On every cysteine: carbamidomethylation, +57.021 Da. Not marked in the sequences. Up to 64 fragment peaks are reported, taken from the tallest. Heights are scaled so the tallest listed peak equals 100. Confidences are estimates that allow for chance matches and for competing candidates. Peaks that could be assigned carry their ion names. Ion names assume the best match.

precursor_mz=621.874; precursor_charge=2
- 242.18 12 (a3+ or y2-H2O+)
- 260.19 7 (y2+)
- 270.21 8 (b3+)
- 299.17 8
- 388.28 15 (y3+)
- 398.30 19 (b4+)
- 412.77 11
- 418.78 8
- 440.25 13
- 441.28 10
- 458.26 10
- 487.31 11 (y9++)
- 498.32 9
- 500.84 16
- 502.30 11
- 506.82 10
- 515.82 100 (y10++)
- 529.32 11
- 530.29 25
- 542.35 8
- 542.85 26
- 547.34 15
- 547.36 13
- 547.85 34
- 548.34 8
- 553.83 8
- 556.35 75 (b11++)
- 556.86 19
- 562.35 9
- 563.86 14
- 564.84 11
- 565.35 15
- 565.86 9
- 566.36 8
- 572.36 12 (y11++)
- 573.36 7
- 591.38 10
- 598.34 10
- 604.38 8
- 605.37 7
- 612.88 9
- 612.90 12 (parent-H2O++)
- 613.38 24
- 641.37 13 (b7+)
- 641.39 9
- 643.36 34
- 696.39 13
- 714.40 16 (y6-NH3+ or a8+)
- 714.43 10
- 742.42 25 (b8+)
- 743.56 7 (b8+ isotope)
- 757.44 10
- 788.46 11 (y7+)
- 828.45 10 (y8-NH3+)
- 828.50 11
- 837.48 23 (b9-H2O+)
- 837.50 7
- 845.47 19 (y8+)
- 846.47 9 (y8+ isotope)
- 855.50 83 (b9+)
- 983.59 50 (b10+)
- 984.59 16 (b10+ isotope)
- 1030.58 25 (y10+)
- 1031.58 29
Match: VIGKGGETIKQL, probability 99%
Share of listed intensity explained: 52%
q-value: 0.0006
Neutral mass: 1241.733 Da
Residues whose order the peaks leave open: G6-E7

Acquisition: The biological source of the sample is Homo sapiens. Experimental condition: material: neural retina; clinical group: healthy (no visual impairment). Proteolytic enzyme: chymotrypsin. Spectra were acquired on timsTOF Pro 2. Fragments were measured at unit resolution, so match them within 0.5 m/z.